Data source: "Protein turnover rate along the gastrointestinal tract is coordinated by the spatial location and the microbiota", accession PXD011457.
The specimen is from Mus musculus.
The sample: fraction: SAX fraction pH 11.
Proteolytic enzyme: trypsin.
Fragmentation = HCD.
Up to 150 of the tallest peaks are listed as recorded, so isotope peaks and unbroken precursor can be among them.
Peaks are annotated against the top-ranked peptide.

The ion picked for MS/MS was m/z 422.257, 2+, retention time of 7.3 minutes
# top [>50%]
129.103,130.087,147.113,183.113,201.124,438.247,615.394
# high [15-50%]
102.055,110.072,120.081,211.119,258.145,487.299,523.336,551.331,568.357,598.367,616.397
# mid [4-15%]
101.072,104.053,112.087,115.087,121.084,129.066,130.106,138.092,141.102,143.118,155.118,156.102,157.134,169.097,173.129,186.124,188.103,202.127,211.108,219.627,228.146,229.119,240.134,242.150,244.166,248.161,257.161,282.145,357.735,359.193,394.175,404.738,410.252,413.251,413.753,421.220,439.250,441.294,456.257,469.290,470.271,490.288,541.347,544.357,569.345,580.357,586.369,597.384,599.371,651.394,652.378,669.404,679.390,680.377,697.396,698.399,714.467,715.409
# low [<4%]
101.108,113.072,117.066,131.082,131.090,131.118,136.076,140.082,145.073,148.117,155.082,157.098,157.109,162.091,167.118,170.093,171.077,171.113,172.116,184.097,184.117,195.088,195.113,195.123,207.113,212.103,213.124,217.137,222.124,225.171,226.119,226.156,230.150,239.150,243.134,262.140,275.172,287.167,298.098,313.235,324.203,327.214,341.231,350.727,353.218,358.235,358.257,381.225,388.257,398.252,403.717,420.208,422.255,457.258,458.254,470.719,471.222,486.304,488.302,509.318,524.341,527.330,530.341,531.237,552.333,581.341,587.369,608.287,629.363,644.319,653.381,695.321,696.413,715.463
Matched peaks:
147.113,y1 +K
275.172,y2 +Q
388.257,y3 +L
544.357,y4 +R
615.394,y5 +A
714.467,y6 +V
357.735,y6^2
229.119,b2 +EV
456.257,b4 +AR
569.345,b5 +L
697.396,b6 +Q
129.103,y1-H2O
130.087,y1-NH3
257.161,y2-H2O
258.145,y2-NH3
527.330,y4-NH3
598.367,y5-NH3
211.108,b2-H2O
282.145,b3-H2O
438.247,b4-H2O
219.627,b4-H2O^2
551.331,b5-H2O
679.390,b6-H2O
680.377,b6-NH3
102.055,a1
201.124,a2
541.347,a5
669.404,a6
413.251,p-H2O^2
422.255,p^2
143.118,int VA-CO
171.113,int VA
228.146,int AR
242.150,int LQ
327.214,int VAR
341.231,int ARL
398.252,int RLQ
469.290,int ARLQ
101.072,imm. Q
101.108,imm. K
112.087,imm. R-NH3
130.106,y1-H2O M+1
131.090,y1-NH3 M+1
148.117,y1 M+1
202.127,a2 M+1
358.235,y6^2 M+1
413.753,p-H2O^2 M+1
439.250,b4-H2O M+1
457.258,b4 M+1
552.333,b5-H2O M+1
599.371,y5-NH3 M+1
616.397,y5 M+1
698.399,b6 M+1
Putative peptide: EVARLQK
Confidence: 0.99
Next best: n/a
Mods: none
Formula: C36H66N12O11
Explained intensity: 56%
Bonds covered: 6 of 6
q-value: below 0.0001
Protein: Golgin subfamily A member 4 (Golga4, Q91VW5)
Location: 1956-1962
Measured neutral mass: 842.499 Da